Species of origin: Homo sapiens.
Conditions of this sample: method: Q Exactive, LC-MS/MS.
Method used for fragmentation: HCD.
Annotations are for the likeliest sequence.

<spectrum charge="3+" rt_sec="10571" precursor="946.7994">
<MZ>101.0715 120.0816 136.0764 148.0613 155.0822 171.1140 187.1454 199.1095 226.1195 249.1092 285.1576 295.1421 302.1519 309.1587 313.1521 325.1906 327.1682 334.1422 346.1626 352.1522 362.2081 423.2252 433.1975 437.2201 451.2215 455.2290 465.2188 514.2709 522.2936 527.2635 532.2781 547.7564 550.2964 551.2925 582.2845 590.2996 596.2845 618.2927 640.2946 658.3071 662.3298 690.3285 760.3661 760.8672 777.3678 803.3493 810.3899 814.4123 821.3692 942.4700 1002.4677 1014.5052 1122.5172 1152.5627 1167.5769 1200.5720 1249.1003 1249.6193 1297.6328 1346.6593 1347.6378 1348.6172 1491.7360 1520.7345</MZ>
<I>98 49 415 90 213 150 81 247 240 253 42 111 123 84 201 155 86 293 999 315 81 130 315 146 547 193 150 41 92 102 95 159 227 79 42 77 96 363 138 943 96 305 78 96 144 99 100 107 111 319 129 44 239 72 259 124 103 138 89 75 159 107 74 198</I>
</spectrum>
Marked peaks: [(101.0715, "imm. Q"), (120.0816, "imm. F"), (136.0764, "imm. Y"), (148.0613, "y1"), (155.0822, "PG internal"), (171.1140, "PT-CO internal"), (199.1095, "PT internal"), (226.1195, "QP internal"), (249.1092, "y2"), (302.1519, "PGF internal"), (309.1587, "PTQ-H2O internal"), (313.1521, "PGAS internal"), (325.1906, "PVQ internal"), (327.1682, "PTQ internal"), (334.1422, "b3-H2O"), (346.1626, "y3"), (352.1522, "b3"), (362.2081, "YVV internal"), (423.2252, "a4"), (433.1975, "y4"), (451.2215, "b4"), (455.2290, "PTQQ internal"), (465.2188, "PGFY internal"), (522.2936, "a5"), (527.2635, "PGAPGF internal"), (532.2781, "b5-H2O"), (550.2964, "b5"), (618.2927, "PTQQY internal"), (640.2946, "y7-H2O"), (658.3071, "y7"), (821.3692, "y8"), (1122.5172, "y11"), (1167.5769, "b10"), (1346.6593, "b12-NH3"), (1347.6378, "y14")]
Best hit: STYVVPTQQYPVQPGAPGFYPGASPTE 0.90
Modifications: none
Chemical formula: C131H188N30O41
Calculated mass: 2837.3548 Da
Matched intensity: 71%
Bond coverage: 12 of 26
Protein: Eukaryotic translation initiation factor 4 gamma 1 (EIF4G1, Q04637)
Position in protein: 111-137
Neutral mass: 2837.376 Da